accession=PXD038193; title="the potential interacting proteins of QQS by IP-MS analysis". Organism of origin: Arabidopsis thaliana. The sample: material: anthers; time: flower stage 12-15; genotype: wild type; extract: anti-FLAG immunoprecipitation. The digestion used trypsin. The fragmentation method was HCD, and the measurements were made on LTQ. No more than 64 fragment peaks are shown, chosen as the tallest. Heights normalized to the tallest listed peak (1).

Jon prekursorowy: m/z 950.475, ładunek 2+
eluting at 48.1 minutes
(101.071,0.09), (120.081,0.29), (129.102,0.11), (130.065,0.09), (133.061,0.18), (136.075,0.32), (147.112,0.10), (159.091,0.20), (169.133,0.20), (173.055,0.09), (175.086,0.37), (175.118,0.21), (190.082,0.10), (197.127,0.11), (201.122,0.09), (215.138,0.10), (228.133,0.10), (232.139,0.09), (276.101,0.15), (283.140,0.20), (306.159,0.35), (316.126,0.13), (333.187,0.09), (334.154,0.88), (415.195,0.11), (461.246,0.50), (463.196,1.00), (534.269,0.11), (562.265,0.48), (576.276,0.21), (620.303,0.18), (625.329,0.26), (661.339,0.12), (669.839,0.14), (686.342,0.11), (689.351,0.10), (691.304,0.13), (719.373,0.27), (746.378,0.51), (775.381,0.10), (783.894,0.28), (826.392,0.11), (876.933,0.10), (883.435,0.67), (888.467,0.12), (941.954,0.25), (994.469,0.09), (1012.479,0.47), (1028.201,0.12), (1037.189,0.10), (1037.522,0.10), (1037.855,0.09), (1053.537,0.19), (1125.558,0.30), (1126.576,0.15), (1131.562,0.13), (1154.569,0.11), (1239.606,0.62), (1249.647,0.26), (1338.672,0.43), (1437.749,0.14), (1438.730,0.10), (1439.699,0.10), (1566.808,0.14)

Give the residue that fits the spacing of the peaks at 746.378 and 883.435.
Measured gap 137.057 versus residue mass 137.059: a match to histidine (H).

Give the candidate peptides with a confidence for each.
FWEVVNLEHGIDQTGR (very high)

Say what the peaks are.
101.071 -> imm. Q | 120.081 -> imm. F | 159.091 -> imm. W | 175.118 -> y1+ | 228.133 -> int(NL) | 232.139 -> y2+ | 306.159 -> a2+ | 316.126 -> int(WE) | 333.187 -> y3+ | 334.154 -> b2+ | 415.195 -> int(WEV) | 461.246 -> y4+ | 463.196 -> b3+ | 534.269 -> a4+ | 562.265 -> b4+ | 576.276 -> y5+ | 620.303 -> y11++ | 661.339 -> b5+ | 669.839 -> y12++ | 689.351 -> y6+ | 719.373 -> y13++ | 746.378 -> y7+ | 775.381 -> b6+ | 783.894 -> y14++ | 826.392 -> b14-NH3++ | 876.933 -> y15++ | 883.435 -> y8+ | 888.467 -> b7+ | 941.954 -> p-NH3++ | 994.469 -> y9-H2O+ | 1012.479 -> y9+ | 1125.558 -> y10+ | 1154.569 -> b9+ | 1239.606 -> y11+ | 1338.672 -> y12+ | 1437.749 -> y13+ | 1439.699 -> b12+